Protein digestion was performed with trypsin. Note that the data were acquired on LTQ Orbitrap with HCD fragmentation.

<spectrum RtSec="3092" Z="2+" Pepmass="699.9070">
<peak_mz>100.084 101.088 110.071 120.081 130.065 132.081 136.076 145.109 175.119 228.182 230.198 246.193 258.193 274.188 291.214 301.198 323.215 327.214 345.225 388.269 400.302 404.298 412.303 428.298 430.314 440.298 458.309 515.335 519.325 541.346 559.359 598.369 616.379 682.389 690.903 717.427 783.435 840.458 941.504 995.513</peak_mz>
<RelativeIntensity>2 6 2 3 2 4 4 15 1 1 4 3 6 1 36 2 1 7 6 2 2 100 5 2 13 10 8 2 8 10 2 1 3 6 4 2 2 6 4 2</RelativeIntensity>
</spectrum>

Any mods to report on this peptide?
Yes, the peptide has an iTRAQ 4-plex tag on the N-terminus and an iTRAQ 4-plex tag on K10.

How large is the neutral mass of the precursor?
Take the m/z, subtract 1.00728, multiply what remains by 2, and you get 1397.799 Da.

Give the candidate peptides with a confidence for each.
(itraq4)-LSITGTYDLK(itraq4) - 0.99

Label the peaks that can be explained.
y1 = 291.214, y2 = 404.298, y3 = 519.325, y4 = 682.389, y5 = 783.435, y6 = 840.458, y7 = 941.504, b1 = 258.193, b2 = 345.225, b3 = 458.309, b4 = 559.359, b5 = 616.379, b6 = 717.427, b8 = 995.513, y1-17 = 274.188, b2-18 = 327.214, b3-18 = 440.298, b4-18 = 541.346, b5-18 = 598.369, a1 = 230.198, a3 = 430.314, prec-18^2 = 690.903, imm(Y) = 136.076, intact tag = 145.109